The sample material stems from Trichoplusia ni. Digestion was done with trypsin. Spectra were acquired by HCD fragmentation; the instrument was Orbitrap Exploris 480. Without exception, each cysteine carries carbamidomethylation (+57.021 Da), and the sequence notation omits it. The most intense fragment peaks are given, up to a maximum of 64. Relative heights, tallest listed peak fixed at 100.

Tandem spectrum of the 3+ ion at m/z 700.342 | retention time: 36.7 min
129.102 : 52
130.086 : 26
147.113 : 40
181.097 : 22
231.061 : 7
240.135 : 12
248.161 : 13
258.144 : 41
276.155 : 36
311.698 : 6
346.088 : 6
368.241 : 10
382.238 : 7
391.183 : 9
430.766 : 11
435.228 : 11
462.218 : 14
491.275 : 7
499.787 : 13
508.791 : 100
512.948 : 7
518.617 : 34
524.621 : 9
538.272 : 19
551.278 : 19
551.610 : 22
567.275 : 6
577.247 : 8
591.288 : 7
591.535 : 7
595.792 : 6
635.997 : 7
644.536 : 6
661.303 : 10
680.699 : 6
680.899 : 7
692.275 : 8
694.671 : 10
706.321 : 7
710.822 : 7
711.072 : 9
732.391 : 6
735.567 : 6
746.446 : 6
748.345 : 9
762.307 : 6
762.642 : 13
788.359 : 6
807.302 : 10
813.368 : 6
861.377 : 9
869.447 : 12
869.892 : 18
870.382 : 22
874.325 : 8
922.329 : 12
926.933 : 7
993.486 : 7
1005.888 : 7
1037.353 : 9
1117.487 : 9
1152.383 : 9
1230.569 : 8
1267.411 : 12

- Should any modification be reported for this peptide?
  Yes, the peptide has acetylation on the N-terminus.

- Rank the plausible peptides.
  [Acetyl]-ASSEGRSAQSNLHQQDLTK [99%]

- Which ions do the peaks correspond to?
  129.102 y1-18; 130.086 y1-17; 147.113 y1; 248.161 y2; 435.228 y7^2+; 694.671 p-17^3+; 732.391 y6; 748.345 b14^2+; 788.359 b8; 861.377 b16-17^2+; 869.447 y7; 869.892 b16^2+; 993.486 y18^2+; 1117.487 b11; 1230.569 b12

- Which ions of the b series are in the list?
  b8, b11, b12, b14 and b16.